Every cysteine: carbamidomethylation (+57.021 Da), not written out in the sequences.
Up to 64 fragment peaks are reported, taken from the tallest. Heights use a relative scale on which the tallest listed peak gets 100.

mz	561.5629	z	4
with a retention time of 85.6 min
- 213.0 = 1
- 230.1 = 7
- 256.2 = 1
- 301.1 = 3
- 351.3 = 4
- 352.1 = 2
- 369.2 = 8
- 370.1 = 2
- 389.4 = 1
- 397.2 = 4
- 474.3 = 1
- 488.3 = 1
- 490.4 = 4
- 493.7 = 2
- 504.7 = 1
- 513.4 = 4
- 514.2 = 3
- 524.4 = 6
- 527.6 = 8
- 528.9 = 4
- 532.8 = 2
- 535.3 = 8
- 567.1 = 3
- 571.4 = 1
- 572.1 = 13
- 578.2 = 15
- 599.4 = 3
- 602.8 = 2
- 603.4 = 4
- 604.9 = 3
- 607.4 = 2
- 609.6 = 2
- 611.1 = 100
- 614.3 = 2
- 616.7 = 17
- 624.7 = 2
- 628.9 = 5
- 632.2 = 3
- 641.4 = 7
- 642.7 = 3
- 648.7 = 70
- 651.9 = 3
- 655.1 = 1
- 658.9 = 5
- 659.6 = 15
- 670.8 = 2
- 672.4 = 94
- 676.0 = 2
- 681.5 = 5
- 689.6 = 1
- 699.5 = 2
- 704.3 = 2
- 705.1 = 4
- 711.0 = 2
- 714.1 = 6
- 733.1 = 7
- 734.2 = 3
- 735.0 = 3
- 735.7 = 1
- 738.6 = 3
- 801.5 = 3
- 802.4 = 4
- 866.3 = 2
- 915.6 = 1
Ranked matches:
1) DNALVEHFIQEFKRKQKI 0.99
Modified residues: none | Chemical formula: C102H163N29O28 | Calculated mass: 2242.2222 Da | Precursor mass error: +0.1 ppm | Intensity explained: 63% | From protein: Ribosome-associated molecular chaperone sks2 (sks2, Q10284) | Location: 236-253
Interpreted peaks:
230.1 b2
301.1 b3
513.4 b5
572.1 y13-H2O+++ or y13-NH3+++
611.1 y14+++
648.7 b11++ or y15+++
659.6 y10++
672.4 y5
733.1 y11++
801.5 y12++

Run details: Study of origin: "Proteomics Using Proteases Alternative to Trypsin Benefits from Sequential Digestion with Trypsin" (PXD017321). Sample source (organism): Schizosaccharomyces pombe OY26. The sample: strain: oy26; material: whole cell lysate; extract: in-gel digest with AspN. Peptides were produced with Asp-N as the protease. Tandem mass spectra were obtained on LTQ Orbitrap Elite by means of CID fragmentation. Fragments were measured at unit resolution, so match them within 0.5 m/z.